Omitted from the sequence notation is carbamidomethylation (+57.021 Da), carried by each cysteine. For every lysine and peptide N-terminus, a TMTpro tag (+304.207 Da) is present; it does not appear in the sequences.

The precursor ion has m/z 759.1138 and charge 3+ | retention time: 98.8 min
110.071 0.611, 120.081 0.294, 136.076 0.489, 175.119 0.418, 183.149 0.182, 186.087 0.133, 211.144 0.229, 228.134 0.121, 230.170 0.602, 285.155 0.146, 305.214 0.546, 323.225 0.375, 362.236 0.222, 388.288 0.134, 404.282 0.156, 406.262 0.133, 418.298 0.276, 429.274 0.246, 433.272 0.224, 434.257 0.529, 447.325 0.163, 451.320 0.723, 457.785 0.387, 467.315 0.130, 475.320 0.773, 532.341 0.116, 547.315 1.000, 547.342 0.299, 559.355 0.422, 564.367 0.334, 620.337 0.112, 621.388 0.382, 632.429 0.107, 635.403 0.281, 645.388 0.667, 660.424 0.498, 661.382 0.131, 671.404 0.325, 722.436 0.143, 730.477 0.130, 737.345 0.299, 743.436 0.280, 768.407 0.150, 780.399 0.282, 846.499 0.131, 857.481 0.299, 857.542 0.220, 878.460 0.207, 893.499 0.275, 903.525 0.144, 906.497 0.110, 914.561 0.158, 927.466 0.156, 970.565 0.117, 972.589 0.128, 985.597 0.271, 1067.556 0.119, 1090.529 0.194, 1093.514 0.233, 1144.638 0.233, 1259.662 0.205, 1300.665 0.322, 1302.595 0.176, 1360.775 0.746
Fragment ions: y1 at 451.320, y2 at 564.367, y3 at 621.388, y4 at 722.436, y6 at 893.499, b1 at 362.236, b2 at 475.320, b4 at 645.388, b6 at 857.542, b7 at 914.561, b8 at 985.597, y2-NH3 at 547.342, a2 at 447.325, int VGA at 228.134, int VGQ at 285.155, intact tag at 305.214
Likeliest peptide: GIP[Oxidation]GIVGAVGQIGNTGP[Oxidation]K
Probability correct: 75%
Other candidates: another sequence or form (prob. 25%)

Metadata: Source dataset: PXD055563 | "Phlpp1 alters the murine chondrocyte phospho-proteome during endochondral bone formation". The biological source of the sample is Mus musculus. Experimental condition: material: chondrocytes; extract: total protein (unenriched); fraction: 05. Proteins were proteolysed with trypsin. Recorded on Orbitrap Fusion Lumos.